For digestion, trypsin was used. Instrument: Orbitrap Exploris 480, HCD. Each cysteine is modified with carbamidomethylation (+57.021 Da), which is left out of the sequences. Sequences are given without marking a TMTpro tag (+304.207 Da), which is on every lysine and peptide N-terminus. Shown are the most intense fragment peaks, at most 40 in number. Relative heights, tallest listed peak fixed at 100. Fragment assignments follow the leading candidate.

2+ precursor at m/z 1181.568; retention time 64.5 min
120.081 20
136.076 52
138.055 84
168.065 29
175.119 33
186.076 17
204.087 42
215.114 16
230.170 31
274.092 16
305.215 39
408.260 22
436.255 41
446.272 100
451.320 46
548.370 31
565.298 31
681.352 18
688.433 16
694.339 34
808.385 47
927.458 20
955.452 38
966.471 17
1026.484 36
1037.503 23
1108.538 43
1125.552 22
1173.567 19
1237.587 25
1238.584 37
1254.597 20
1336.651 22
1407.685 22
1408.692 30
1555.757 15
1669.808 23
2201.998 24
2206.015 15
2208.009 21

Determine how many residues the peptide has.
It contains 18 residues.

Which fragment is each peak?
- y1 +R, 175.119
- y4 +TIG, 446.272
- y8, 966.471
- y9 +A, 1037.503
- y10 +A, 1108.538
- y11 +E, 1237.587
- y12 +V, 1336.651
- y13 +A, 1407.685
- b1 +M, 436.255
- b2 +E, 565.298
- b3 +E, 694.339
- b4 +N, 808.385
- b5 +F, 955.452
- b6 +A, 1026.484
- b7 +V, 1125.552
- b8 +E, 1254.597
- y2-NH3, 215.114
- a1, 408.260
- a5, 927.458
- F immonium, 120.081
- Y immonium, 136.076
- cleaved tag, 305.215
- y11 13C, 1238.584
- y13 13C, 1408.692

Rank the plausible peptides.
MEENFAVEAANYQDTIGR (very strong)

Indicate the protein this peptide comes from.
Vimentin (VIM, P08670), residues 347 to 364.